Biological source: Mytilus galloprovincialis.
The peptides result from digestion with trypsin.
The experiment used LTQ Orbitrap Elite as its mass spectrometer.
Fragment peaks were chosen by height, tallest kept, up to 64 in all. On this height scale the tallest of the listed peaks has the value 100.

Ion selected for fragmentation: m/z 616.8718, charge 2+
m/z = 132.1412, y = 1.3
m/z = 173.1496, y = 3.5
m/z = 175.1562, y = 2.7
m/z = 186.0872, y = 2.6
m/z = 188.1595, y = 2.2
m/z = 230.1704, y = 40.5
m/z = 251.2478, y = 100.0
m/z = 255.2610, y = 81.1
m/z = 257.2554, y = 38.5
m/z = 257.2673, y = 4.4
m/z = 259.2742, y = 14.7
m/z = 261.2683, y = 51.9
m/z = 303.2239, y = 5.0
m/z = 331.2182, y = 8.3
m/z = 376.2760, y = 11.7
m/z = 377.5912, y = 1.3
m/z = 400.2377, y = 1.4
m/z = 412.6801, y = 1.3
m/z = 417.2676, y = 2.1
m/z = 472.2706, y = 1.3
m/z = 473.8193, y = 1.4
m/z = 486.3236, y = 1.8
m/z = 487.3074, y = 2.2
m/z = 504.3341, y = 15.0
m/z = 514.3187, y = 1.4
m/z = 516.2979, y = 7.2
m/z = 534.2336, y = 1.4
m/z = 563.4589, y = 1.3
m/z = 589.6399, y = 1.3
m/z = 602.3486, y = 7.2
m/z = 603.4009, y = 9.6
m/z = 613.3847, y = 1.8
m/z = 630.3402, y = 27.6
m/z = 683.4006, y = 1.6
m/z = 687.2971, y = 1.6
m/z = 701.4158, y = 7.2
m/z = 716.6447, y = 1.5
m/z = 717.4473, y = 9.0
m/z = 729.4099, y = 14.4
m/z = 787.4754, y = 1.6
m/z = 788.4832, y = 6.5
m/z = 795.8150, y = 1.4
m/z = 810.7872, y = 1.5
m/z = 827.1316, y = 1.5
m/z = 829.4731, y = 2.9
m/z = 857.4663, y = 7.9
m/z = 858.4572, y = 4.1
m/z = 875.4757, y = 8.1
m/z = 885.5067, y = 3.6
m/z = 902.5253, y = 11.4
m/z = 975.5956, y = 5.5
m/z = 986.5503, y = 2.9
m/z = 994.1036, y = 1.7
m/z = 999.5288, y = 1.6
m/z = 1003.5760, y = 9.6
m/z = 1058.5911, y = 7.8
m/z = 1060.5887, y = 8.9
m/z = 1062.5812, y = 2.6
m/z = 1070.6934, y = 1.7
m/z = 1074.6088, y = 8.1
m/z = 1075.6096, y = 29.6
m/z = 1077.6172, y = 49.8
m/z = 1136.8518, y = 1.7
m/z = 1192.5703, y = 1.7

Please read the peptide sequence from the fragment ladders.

Precursor: m/z 616.8718; charge: 2+; neutral mass: 1231.729 Da.

Take water plus a proton (19.018) as the start and read the y series from the C-terminus:
y1 376.2760: +357.2582 = K(+229.16)
y2 504.3341: +128.0581 = Q
y3 603.4009: +99.0668 = V
y4 717.4473: +114.0464 = N
y5 788.4832: +71.0359 = A
y6 902.5253: +114.0421 = N
MH+ minus the last y ion: 330.21 = T with the terminal +229.16

Reading from the N-terminal end, the b series starts at a proton (1.007):
b1 331.2182: +330.2109 = T with the terminal +229.16
b3 516.2979: +185.0797 = a gap that may be A + N, or G + Q (this step gives no order)
b4 630.3402: +114.0423 = N
b5 729.4099: +99.0697 = V
b6 857.4663: +128.0564 = Q
Step from the last b ion to MH+ less water: 357.26 = K(+229.16)

The matched peptide reads [TMT6plex]-TNANVQK[TMT6plex] and has a calculated mass of 1231.729 Da.

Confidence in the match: high
Annotation:
- whole tag, 230.1704
- a1+, 303.2239
- b1+, 331.2182
- y1+, 376.2760
- a2+, 417.2676
- y2-H2O+, 486.3236
- y2-NH3+, 487.3074
- y2+, 504.3341
- b3+, 516.2979
- a4+, 602.3486
- y3+, 603.4009
- b4+, 630.3402
- a5+, 701.4158
- y4+, 717.4473
- b5+, 729.4099
- y5+, 788.4832
- a6+, 829.4731
- b6+, 857.4663
- y6-NH3+, 885.5067
- y6+, 902.5253